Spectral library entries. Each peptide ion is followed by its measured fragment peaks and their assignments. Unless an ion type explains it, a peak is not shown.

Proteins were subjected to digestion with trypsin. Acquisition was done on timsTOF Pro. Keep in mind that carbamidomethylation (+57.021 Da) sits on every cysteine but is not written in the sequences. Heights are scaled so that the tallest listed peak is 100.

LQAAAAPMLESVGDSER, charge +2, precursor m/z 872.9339
242.150	24	b2
313.189	22	b3
356.229	6	a4
384.227	20	b4
391.197	8	y3
455.260	69	b5
506.221	11	y4
526.301	55	b6
563.239	20	y5
637.302	6	y12-NH3++
749.345	17	y7
816.392	6	y16++
867.480	7	b9
878.383	42	y8
1219.562	93	y11
1220.561	100	y11 isotope
1290.596	51	y12
1361.636	15	y13
1432.675	12	y14
1503.730	19	y15
Reliability: 99%

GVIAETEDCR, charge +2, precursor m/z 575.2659
318.123	17	y2-NH3
335.150	15	y2
450.176	18	y3
579.219	16	y4
809.307	100	y6
880.344	97	y7
993.422	30	y8
Reliability: 99%

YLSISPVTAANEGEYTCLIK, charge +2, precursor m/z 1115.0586
249.162	2	a2
346.179	5	b3-H2O
364.189	3	b3
373.281	2	y3
546.297	4	b5-H2O
564.300	10	b5
661.354	2	b6
760.427	3	b7
797.430	6	y6
861.460	2	b8
914.511	2	b9-H2O
926.455	1	y7
933.456	1	y17++
983.487	6	y8
1100.553	1	b11-NH3
1112.540	5	y9
1117.605	2	b11
1228.628	2	b12-H2O
1246.649	1	b12
1368.655	3	y12
1665.815	21	y15
1752.852	6	y16
1952.967	6	y18
2229.110	100	p
Reliability: 99%

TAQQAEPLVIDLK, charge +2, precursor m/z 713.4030
257.124	5	int(QQ)
375.221	11	y3
412.182	10	b4-NH3
441.267	5	int(LVID)
457.203	7	int(QQAE)
488.309	32	y4
538.323	44	int(PLVID)
554.326	12	y10-H2O++
587.375	10	y5
611.288	7	b6-H2O
627.354	5	y11++
629.287	11	b6
797.509	100	y7
926.559	50	y8
997.594	57	y9
1108.626	8	y10-NH3
1125.652	43	y10
1235.695	35	y11-H2O
1279.681	5	b12
Reliability: 99%

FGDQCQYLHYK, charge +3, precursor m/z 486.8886
251.151	13	int(LH)
289.097	24	int(QC)
301.129	19	int(HY)
310.178	47	y2
320.124	13	b3
414.214	72	int(YLH)
447.234	100	y3
448.186	20	b4
452.160	26	int(CQY)
542.268	12	int(QYLH)
560.317	57	y4
577.276	19	int(YLHY)
608.215	11	b5
656.285	18	y10++
723.379	58	y5
834.410	45	y6-NH3
851.436	31	y6
994.411	7	b8-H2O
994.447	14	y7-NH3
1011.471	54	y7
1122.505	35	y8-NH3
Reliability: 99%